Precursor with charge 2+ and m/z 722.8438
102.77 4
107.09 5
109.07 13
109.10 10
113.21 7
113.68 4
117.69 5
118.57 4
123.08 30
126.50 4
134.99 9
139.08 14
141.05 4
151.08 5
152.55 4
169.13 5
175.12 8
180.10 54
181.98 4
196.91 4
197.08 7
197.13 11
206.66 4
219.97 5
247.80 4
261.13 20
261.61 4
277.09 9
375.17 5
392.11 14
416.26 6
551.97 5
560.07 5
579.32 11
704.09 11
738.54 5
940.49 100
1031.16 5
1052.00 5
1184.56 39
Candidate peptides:
1) IM(+15.99)EDPTYYQLR (almost certain, 99%)
Calculated monoisotopic mass: 1443.6704 Da | Precursor error: +1.8 ppm | Share of listed intensity explained: 44% | Cleavages seen: 5 of 10 | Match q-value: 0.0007 | Protein: Bicarbonate transport ATP-binding protein CmpD (cmpD, Q55463) | Location: 255-265 | Protein's organism: Synechocystis sp. | Measured neutral mass: 1443.673 Da | Order not shown by the fragments: I1-M2, E3-D4, P5-Y7, Q9-L10
Peak assignments:
ion	m/z
y1	175.12
b2-CH4SO	197.13
b2	261.13
M(+15.99)ED internal	392.11
y3	416.26
y4	579.32
y7	940.49
y9	1184.56

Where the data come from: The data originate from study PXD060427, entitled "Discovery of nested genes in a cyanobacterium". The origin of the sample is Synechocystis sp. PCC 6803. Digestion enzyme: trypsin. The data come from Q Exactive HF. Fragments with a clear isotope pattern were recalculated as singly charged ions.